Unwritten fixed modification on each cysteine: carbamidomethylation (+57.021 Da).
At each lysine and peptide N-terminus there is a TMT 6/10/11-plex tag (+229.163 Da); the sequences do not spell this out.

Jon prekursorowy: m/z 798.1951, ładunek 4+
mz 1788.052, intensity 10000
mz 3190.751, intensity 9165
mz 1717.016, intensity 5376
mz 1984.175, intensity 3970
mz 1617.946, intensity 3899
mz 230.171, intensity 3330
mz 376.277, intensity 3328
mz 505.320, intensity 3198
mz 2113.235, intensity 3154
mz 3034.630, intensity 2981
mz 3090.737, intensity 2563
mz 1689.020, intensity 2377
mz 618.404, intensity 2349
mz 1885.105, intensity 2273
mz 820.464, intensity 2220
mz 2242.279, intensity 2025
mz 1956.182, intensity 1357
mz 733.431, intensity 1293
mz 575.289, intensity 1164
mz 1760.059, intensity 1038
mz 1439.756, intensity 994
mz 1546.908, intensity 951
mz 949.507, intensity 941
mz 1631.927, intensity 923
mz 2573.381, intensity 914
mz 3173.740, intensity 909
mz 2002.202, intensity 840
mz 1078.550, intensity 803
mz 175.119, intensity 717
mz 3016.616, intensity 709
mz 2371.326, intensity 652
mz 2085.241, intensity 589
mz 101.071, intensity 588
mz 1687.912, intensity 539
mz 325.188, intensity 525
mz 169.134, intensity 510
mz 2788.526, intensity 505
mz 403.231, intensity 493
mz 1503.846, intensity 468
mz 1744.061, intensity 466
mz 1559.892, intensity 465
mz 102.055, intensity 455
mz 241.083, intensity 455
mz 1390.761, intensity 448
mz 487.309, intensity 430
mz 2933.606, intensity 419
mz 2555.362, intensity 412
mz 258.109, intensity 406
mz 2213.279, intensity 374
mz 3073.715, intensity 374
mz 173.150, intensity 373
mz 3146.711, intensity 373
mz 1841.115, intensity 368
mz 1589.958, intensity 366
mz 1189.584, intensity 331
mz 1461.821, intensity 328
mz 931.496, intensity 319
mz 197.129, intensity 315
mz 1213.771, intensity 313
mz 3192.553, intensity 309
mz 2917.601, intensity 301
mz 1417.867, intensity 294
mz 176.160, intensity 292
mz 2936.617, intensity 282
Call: ETDQKKEAVAPVQEESDLEK (99%)
Elemental formula: C127[13C]16H237N29[15N]4O47
Calculated mass: 3188.7588 Da
Intensity explained: 61%
Fragment assignments:
1788.052: b10
1717.016: b9
1984.175: b12
1617.946: b8
230.171: intact tag
376.277: y1
505.320: y2
1689.020: a9
618.404: y3
1885.105: b11
820.464: y5
1956.182: a12
733.431: y4
575.289: b3
1760.059: a10
1546.908: b7
949.507: y6
1078.550: y7
101.071: imm Q
325.188: internal PVQ
169.134: internal PV-CO
102.055: imm E
487.309: y2-H2O
2555.362: b17-NH3
258.109: internal QE
1589.958: a8
1189.584: y8-NH3
931.496: y6-H2O
197.129: internal PV
1417.867: b6

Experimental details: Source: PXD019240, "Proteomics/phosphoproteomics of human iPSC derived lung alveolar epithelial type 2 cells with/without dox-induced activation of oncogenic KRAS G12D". Sample species: Homo sapiens. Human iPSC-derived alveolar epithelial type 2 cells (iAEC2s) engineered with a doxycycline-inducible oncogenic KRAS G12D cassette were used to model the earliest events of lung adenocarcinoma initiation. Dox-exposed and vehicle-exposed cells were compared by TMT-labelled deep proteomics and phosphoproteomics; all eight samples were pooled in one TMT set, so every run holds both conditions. The sample: strain: iPSC line with NKX2-1 GFP and SFTPC tdTomato reporters; material: iPSC-derived alveolar epithelial type 2 cells; genotype: doxycycline-inducible KRAS G12D in AAVS1; extract: whole proteome; tmt mix: doxycycline vs vehicle. Proteolytic enzyme: trypsin. MS/MS acquired on Q Exactive HF-X. Fragment peaks have been charge-reduced to 1+ wherever their charge could be determined.